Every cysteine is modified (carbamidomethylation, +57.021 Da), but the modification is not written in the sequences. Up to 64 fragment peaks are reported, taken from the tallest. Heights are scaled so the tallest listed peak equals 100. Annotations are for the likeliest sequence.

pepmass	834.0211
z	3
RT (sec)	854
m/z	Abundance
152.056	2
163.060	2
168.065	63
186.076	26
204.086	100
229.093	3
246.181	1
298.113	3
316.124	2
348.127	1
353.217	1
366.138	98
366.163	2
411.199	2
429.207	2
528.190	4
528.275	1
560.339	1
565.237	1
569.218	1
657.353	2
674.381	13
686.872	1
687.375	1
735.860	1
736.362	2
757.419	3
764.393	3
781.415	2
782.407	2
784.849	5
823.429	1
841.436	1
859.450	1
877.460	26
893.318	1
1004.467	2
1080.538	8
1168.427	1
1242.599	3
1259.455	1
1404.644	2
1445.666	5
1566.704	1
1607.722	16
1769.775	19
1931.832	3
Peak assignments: y2 (246.181), y5 (560.339), b3 (229.093), b5 (429.207), b6 (528.275), b5-H2O (411.199), HexNAc-2H2O (168.065), HexNAc-H2O (186.076), HexNAc (204.086), HexHexNAc (366.138), Hex2HexNAc (528.190), Y0 (674.381), Y1 (877.460), Y2 (1080.538), Y3 (1242.599), Y4 (1404.644), Y5 (1566.704)
Peptide call: GGN[+1825.6610]LSVK
Estimated confidence: highly likely
Lower-ranked matches: none
Molecular formula: C98H166N14O60
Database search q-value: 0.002
Precursor neutral mass: 2499.041 Da

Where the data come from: The proteins underwent trypsin digestion. Fragmentation was carried out by HCD.